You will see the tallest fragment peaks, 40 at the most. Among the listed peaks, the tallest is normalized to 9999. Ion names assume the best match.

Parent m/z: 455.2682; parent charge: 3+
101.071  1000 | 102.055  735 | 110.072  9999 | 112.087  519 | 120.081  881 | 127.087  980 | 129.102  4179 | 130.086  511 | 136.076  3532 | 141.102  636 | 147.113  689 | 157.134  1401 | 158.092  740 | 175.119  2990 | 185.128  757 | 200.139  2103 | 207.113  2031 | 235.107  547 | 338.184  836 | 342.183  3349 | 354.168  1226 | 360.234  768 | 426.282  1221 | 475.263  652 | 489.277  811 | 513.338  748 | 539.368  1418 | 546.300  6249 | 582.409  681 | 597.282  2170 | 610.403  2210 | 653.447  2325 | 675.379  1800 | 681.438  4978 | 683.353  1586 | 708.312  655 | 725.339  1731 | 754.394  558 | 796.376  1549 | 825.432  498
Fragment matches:
ion	m/z
y1 +R	175.119
y4 +NSL	489.277
y5 +G	546.300
y6 +H	683.353
y6 2+	342.183
y7 +A	754.394
y8 +A	825.432
b3 +[+57.0215]-RVL	426.282
b4 +I	539.368
b5 +A	610.403
b6 +A	681.438
y1-NH3	158.092
a5	582.409
a6	653.447
internal IA-CO	157.134
internal IA	185.128
imm H	110.072
imm R-NH3	112.087
Top hit: [+57.0215]-RVLIAAHGNSLR
Confidence: 65%
Alternatives: none in contention
Measured neutral mass: 1362.783 Da

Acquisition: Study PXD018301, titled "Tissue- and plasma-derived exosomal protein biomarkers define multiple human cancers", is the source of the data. The study's record names Homo sapiens and Mus musculus. The study profiles the proteome of exosomes and exomeres from cancer cell lines, tissue explants, plasma and other bodily fluids to find pan-exosome markers and cancer-specific exosomal protein biomarkers. Proteins were subjected to digestion with trypsin. The fragmentation method was HCD.